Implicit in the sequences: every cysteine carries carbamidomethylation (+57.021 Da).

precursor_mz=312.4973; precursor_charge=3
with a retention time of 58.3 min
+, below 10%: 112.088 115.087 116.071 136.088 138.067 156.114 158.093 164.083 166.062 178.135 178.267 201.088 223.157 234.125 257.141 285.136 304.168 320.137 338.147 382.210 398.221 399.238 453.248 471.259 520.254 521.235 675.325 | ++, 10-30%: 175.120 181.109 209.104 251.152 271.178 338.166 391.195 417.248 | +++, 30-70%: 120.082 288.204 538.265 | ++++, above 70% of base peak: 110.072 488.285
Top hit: FLHFSER (high)
Elemental formula: C44H62N12O11; Calculated mass: 934.4661 Da; Intensity explained: 56%; Bond coverage: 4 of 6; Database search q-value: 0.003; From protein: Hypothetical conserved protein (RHE_PE00436, Q2JZW9); Location: 162-168; Taxon: Rhizobium etli; Measured neutral mass: 934.470 Da
Fragment ions:
| m/z | ion |
|---|---|
| 110.072 | Imm-H |
| 112.088 | Imm-R-NH3 |
| 120.082 | Imm-F |
| 158.093 | y1-NH3 |
| 175.120 | y1 |
| 223.157 | int LH-CO |
| 251.152 | int LH |
| 257.141 | int HF-CO |
| 285.136 | int HF |
| 338.166 | y5++ |
| 391.195 | y3 |
| 398.221 | b3 |
| 520.254 | y4-H2O |
| 521.235 | y4-NH3 |
| 538.265 | y4 |
| 675.325 | y5 |

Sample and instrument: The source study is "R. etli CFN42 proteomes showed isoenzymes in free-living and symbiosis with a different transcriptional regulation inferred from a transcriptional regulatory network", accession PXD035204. Source species: Rhizobium etli CFN 42. Experimental condition: strain: CFN42; material: bacteroids from root nodules; setting: symbiosis with Phaseolus vulgaris; time: 18 days post-inoculation. Cleaved with trypsin. Precursors were fragmented using HCD; instrument: LTQ.